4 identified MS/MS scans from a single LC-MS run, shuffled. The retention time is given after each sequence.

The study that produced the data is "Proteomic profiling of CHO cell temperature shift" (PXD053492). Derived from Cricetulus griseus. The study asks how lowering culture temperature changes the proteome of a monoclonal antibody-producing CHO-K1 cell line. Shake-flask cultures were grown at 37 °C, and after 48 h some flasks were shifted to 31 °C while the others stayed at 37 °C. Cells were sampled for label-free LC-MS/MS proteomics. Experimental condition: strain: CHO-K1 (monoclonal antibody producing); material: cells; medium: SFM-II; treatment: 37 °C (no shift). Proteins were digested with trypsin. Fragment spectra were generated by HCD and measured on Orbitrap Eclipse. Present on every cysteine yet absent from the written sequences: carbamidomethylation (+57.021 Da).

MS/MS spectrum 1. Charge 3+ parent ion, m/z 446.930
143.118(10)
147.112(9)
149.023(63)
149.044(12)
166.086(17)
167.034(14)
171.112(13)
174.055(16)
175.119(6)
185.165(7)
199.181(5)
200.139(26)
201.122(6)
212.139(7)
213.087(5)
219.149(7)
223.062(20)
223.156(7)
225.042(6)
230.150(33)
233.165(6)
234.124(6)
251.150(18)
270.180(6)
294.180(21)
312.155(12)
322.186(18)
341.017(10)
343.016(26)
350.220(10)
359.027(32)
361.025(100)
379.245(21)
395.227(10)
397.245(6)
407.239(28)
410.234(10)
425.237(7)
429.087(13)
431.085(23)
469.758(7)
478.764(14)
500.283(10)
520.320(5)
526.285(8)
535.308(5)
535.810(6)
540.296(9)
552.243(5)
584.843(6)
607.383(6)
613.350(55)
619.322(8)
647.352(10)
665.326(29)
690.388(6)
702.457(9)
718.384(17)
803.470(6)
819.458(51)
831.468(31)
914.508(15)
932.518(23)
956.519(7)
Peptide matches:
- LGVLHPDVITKF [very strong]
Fragment ions: 166.086 is y(1) +F; 294.180 is y(2) +K; 395.227 is y(3) +T; 607.383 is y(5) +VI; 819.458 is y(7) +PD; 410.234 is y(7)^2; 956.519 is y(8) +H; 478.764 is y(8)^2; 535.308 is y(9)^2 +L; 584.843 is y(10)^2 +V; 613.350 is y(11)^2 +G; 171.112 is b(2) +LG; 270.180 is b(3) +V; 520.320 is b(5) +LH; 831.468 is b(8) +PDV; 469.758 is y(8)-18^2; 407.239 is b(8)-18^2; 143.118 is a(2); 803.470 is a(8); 312.155 is PDV internal; 350.220 is VLH internal; 425.237 is PDVI internal; 526.285 is PDVIT internal; 535.810 is y(9)^2 iso1
Elution time: 82.6 minutes

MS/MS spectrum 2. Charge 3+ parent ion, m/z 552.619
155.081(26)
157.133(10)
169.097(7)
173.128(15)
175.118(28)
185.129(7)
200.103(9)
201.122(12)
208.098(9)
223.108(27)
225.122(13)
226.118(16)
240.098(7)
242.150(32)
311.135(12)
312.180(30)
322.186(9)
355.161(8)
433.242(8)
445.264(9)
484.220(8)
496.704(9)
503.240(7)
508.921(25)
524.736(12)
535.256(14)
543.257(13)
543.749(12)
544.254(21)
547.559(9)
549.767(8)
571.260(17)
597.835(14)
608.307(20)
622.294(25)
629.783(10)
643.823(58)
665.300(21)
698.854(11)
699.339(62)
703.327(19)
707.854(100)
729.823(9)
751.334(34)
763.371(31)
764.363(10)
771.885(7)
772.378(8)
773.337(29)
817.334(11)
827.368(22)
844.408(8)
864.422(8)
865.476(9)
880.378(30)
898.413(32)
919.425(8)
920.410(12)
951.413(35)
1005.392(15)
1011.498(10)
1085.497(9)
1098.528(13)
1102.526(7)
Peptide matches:
- LQQALPTENTDNRR [very strong]
Fragment ions: 175.118 is y(1) +R; 445.264 is y(3) +NR; 503.240 is y(8)^2; 1102.526 is y(9) +P; 608.307 is y(10)^2 +L; 643.823 is y(11)^2 +A; 707.854 is y(12)^2 +Q; 771.885 is y(13)^2 +Q; 242.150 is b(2) +LQ; 543.257 is y(4)-17; 1085.497 is y(9)-17; 698.854 is y(12)-18^2; 699.339 is y(12)-17^2; 763.371 is y(13)-17^2; 225.122 is b(2)-17
Elution time: 35.6 minutes

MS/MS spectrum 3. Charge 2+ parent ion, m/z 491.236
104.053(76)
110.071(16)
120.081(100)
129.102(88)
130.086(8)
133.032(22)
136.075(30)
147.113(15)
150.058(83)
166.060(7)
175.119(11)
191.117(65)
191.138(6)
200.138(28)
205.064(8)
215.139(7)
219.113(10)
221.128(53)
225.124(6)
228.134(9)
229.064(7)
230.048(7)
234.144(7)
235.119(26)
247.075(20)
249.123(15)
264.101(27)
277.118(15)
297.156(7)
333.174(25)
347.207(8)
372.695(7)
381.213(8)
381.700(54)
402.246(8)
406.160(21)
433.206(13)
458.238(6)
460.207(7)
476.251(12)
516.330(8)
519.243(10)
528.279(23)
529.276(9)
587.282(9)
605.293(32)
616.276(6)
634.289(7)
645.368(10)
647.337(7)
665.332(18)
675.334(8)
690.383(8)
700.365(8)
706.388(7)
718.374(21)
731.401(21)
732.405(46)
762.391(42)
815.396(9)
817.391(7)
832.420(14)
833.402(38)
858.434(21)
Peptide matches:
- AKFEELNM [very strong]
Fragment ions: 150.058 is y(1) +M; 264.101 is y(2) +N; 200.138 is b(2) +AK; 347.207 is b(3) +F; 476.251 is b(4) +E; 605.293 is b(5) +E; 718.374 is b(6) +L; 832.420 is b(7) +N; 247.075 is y(2)-17; 458.238 is b(4)-18; 587.282 is b(5)-18; 700.365 is b(6)-18; 815.396 is b(7)-17; 690.383 is a(6); 406.160 is FEE internal; 519.243 is FEEL internal; 104.053 is imm(M); 120.081 is imm(F)
Elution time: 62.8 minutes

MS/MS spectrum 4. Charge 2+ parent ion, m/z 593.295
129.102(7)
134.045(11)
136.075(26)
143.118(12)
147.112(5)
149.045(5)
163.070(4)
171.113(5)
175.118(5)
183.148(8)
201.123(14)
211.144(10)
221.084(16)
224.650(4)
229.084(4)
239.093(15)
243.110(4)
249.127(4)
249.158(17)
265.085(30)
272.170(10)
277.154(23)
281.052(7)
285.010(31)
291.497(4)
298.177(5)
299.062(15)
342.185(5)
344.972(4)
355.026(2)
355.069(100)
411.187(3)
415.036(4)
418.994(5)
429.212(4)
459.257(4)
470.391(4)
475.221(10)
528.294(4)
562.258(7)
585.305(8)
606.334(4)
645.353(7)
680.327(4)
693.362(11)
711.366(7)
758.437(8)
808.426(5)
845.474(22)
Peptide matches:
- YLVTFSPLMD [very strong]
Fragment ions: 134.045 is y(1) +D; 265.085 is y(2) +M; 475.221 is y(4) +PL; 562.258 is y(5) +S; 277.154 is b(2) +YL; 711.366 is b(6); 808.426 is b(7) +P; 459.257 is b(4)-18; 606.334 is b(5)-18; 693.362 is b(6)-18; 249.158 is a(2); 298.177 is SPL internal; 342.185 is PLM internal; 136.075 is imm(Y)
Elution time: 129.0 minutes